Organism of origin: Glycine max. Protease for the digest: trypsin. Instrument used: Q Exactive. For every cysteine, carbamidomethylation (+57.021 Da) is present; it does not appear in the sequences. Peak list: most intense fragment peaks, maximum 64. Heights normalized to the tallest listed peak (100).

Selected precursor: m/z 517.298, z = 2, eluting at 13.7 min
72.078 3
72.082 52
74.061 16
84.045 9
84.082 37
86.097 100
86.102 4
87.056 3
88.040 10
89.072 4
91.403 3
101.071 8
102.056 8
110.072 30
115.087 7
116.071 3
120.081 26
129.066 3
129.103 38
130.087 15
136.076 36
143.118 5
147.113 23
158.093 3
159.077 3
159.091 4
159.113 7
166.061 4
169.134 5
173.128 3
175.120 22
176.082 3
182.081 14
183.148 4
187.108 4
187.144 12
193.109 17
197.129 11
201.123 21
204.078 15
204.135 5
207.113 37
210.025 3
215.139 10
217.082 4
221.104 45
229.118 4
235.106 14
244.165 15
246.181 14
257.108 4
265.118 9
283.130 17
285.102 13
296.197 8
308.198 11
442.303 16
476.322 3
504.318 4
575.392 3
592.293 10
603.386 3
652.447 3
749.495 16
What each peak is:
| m/z | ion |
|---|---|
| 147.113 | y(1) |
| 246.181 | y(2) |
| 442.303 | y(4) |
| 652.447 | y(6) |
| 749.495 | y(7) |
| 285.102 | b(2) |
| 592.293 | b(5) |
| 129.103 | y(1)-H2O |
| 130.087 | y(1)-NH3 |
| 221.104 | b(2)-CH4SO |
| 257.108 | a(2) |
| 296.197 | int(PVV) |
| 308.198 | int(PPL) |
| 504.318 | int(PPLPV) |
| 603.386 | int(PPLPVV) |
| 72.082 | imm(V) |
| 84.082 | imm(K-NH3) |
| 86.097 | imm(L/I) |
| 110.072 | imm(H) |
Sequence: M[Oxidation]HPPLPVVK - 98%
Modifications: oxidation on M1
Calculated monoisotopic mass: 1032.5790 Da
Explained intensity: 51%
Bond coverage: 5 of 8
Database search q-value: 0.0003
Observed mass: 1032.581 Da
Residues whose order the peaks leave open: M1-H2, P4-L5, P6-V7